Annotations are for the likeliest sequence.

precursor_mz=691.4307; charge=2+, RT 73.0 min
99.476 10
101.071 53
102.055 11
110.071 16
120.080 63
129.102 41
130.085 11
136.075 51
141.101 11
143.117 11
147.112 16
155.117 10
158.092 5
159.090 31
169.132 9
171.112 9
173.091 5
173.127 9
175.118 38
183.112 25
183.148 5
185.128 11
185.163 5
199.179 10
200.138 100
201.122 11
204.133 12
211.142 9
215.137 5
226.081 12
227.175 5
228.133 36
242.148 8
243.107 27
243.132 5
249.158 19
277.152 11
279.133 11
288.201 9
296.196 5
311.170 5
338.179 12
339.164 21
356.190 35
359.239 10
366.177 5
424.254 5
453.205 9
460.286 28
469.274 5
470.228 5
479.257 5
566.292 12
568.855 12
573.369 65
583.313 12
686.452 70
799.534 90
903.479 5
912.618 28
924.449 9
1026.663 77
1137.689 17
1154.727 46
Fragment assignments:
175.118,y1 +R
288.201,y2 +I
359.239,y3 +A
460.286,y4 +T
573.369,y5 +L
686.452,y6 +I
799.534,y7 +L
912.618,y8 +L
1026.663,y9 +N
1154.727,y10 +Q
228.133,b2 +NL
356.190,b3 +Q
470.228,b4 +N
583.313,b5 +L
158.092,y1-NH3
1137.689,y10-NH3
568.855,y10-H2O(2+)
338.179,b3-H2O
339.164,b3-NH3
453.205,b4-NH3
566.292,b5-NH3
200.138,a2
173.091,internal TA
185.128,internal AI
199.179,internal LL-CO
215.137,internal LT
227.175,internal LL
242.148,internal LQ
243.107,internal QN
469.274,internal LQNL
101.071,immonium Q
Leading candidate: NLQNLLILTAIR 0.99
Matched intensity: 65%; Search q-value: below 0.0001; Taxon: Phaeodactylum tricornutum; Order not fixed by the main ion series: N1-L2

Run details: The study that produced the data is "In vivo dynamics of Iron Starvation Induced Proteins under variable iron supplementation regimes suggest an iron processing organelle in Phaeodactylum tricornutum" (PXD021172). Sample species: Phaeodactylum tricornutum. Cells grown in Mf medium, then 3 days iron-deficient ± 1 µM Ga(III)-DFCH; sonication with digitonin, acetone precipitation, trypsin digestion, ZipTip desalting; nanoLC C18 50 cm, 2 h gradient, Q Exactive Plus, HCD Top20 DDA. Sample conditions: material: cells. Digest: trypsin. The peptides were measured on Q Exactive Plus.